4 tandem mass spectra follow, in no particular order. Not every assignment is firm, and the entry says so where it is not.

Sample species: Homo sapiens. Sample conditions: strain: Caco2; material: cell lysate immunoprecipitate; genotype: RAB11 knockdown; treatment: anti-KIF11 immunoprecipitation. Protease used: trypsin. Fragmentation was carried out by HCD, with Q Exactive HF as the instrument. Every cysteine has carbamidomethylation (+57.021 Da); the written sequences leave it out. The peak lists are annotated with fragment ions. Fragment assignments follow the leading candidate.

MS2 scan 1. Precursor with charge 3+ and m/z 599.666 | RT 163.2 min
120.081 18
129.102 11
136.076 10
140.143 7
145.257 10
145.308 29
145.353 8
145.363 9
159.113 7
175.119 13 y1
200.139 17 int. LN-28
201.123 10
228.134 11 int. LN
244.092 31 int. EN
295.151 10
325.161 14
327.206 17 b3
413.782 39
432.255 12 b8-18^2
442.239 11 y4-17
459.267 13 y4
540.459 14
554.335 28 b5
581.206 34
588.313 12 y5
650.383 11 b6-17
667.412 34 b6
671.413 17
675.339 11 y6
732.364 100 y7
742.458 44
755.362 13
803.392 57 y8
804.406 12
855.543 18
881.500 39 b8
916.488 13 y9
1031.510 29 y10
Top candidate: (fo)-IGKLNLVDLAGSENIGR [highly likely]
Formula: C77H133N23O26

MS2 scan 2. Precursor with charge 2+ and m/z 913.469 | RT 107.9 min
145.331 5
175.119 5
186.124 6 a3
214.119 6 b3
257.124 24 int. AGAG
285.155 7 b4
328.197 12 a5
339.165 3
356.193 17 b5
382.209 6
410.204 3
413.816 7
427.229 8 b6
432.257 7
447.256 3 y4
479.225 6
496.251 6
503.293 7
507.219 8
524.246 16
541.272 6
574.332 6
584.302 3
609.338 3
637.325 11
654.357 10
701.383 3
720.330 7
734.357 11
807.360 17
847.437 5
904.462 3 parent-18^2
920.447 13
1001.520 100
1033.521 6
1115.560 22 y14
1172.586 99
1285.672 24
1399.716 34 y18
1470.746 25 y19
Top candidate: AAAAAAAAAAAAAAAGAGAGAKQT [more likely than not]; alternatively LNQAPEKWQQLWER [less likely]
The fragments do not clearly separate these candidates.

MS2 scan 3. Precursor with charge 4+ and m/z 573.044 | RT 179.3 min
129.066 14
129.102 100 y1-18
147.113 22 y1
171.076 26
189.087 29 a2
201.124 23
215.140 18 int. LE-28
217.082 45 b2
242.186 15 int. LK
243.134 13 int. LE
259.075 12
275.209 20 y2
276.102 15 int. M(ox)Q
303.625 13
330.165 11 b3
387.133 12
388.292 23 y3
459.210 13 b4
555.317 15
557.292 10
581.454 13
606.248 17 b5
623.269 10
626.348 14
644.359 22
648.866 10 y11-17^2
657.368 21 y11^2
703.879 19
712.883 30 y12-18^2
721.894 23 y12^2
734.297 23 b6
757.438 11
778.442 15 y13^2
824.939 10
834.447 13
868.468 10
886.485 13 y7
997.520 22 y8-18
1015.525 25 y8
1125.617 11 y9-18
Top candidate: TDLEM(ox)QIEGLKEELAYLKK plus a sodium ion in place of a proton (+21.982 Da), site not determined [highly likely]

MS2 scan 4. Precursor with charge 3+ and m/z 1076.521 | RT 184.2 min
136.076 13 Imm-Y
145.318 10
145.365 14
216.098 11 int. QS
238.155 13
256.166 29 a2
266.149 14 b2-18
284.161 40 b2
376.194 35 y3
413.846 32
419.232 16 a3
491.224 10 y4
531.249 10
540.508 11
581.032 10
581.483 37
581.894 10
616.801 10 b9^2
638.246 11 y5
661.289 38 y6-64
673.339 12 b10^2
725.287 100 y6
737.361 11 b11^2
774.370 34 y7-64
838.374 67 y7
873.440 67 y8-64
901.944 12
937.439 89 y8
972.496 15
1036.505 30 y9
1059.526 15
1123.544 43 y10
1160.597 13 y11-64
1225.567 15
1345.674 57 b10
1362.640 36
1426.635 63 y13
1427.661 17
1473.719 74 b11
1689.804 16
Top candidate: (ac)-QLYEEEIRELQSQISDTSVVLSM(ox)DNSR [highly likely]
Formula: C134H219N37O53S